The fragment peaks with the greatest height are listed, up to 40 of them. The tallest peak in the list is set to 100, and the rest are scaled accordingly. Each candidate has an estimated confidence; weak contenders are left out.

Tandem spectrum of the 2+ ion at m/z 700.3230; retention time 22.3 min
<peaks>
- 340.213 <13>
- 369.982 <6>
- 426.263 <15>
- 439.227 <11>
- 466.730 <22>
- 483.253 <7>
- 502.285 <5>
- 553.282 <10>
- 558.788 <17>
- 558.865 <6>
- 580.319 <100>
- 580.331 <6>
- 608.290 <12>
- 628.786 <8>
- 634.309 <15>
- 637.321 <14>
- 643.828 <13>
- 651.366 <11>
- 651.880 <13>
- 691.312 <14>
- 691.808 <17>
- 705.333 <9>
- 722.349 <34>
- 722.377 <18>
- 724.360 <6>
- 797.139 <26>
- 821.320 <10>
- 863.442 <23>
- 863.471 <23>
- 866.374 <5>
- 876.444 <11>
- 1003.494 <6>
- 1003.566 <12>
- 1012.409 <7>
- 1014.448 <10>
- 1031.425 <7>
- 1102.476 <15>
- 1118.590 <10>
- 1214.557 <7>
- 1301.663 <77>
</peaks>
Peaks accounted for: 580.319 is y6, 722.349 is b8-98, 863.442 is y9, 466.730 is y10-98(2+), 558.788 is y12-98(2+), 691.808 is precursor-17(2+), 691.312 is precursor-18(2+), 651.366 is y7, 439.227 is b5-98, 1012.409 is y10-18, 1214.557 is y12, 1003.494 is y11-98
Likeliest peptide: GQLAS(ph)PDAPGPGPR (prob. 90%)
PTMs: phosphorylation on S5
Precursor mass error: +1.5 ppm
Matched intensity: 41%
Stretches of unproven order: G1-Q2, L3-S5, P6-D7, P9-R14

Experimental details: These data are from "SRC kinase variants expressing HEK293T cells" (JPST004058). Sample organism: Homo sapiens. Experimental condition: strain: HEK293T; material: cell lysate; extract: TiO2 phosphopeptide enrichment. Peptides were produced with trypsin as the protease.